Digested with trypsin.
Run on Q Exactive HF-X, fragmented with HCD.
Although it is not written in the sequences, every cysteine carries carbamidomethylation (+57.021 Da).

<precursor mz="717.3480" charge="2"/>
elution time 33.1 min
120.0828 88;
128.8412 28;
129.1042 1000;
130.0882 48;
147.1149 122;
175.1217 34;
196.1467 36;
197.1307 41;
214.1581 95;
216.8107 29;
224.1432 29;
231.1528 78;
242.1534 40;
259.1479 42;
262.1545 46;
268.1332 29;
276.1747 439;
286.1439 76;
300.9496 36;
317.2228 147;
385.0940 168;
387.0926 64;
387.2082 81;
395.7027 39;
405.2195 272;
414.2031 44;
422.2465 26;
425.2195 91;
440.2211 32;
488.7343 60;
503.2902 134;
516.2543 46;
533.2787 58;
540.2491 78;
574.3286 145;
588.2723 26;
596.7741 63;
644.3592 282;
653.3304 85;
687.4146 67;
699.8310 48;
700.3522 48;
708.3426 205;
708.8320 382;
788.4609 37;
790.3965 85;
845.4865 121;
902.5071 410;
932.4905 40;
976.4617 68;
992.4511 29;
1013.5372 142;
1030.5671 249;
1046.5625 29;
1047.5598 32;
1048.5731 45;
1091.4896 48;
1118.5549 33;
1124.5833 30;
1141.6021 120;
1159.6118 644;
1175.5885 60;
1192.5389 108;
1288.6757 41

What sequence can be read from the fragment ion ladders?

With a charge of 2+, the precursor at m/z 717.3480 amounts to 1432.681 Da as a neutral molecule.

From the C-terminus, the y series, with water plus one proton (19.018) as its origin:
y1 175.1217: +156.1039 = R
y2 262.1545: +87.0328 = S
y3 425.2195: +163.0650 = Y
y4 540.2491: +115.0296 = D
y5 653.3304: +113.0813 = L/I
y6 790.3965: +137.0661 = H
y(n) 976.4617: +186.0652 = tentatively W, or A + D, or E + G, order unknown
y(n) 1091.4896: +115.0279 = D
y(n) 1192.5389: +101.0493 = T
Remainder from the last y ion to MH+: 241.15 = tentatively L/I + Q, order unknown

So far the sequence reads <241.15>TD<186.0652>HLDYSR, with masses in place of the unread parts. L = Leu or Ile.

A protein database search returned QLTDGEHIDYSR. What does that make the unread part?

241.15 Da is QL, whose residues add up to 241.143.
186.0652 Da is GE, whose residues add up to 186.064.
Whole peptide: calculated 1432.658 Da, measured 1432.681.

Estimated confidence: 0.99
Assignments:
* 175.1217 = y1
* 262.1545 = y2
* 425.2195 = y3
* 540.2491 = y4
* 653.3304 = y5
* 790.3965 = y6
* 395.7027 = y6++
* 976.4617 = y8
* 488.7343 = y8++
* 1091.4896 = y9
* 1192.5389 = y10
* 596.7741 = y10++
* 242.1534 = b2
* 224.1432 = b2-H2O
* 440.2211 = b4-H2O
* 992.4511 = b9-NH3
* 214.1581 = a2
* 708.3426 = prec-H2O++
* 708.8320 = prec-NH3++
Another precursor seems to contribute: FKEQGGTIAGEGIK/2 at m/z 717.89, with y1 147.1149, b2 276.1747, y3 317.2228, b3 405.2195, y5 503.2902, b4 533.2787, y6 574.3286, y7 687.4146, y8 788.4609, y9 845.4865, y10 902.5071, b9 932.4905, y11 1030.5671, y12 1159.6118, b12 1175.5885, b13 1288.6757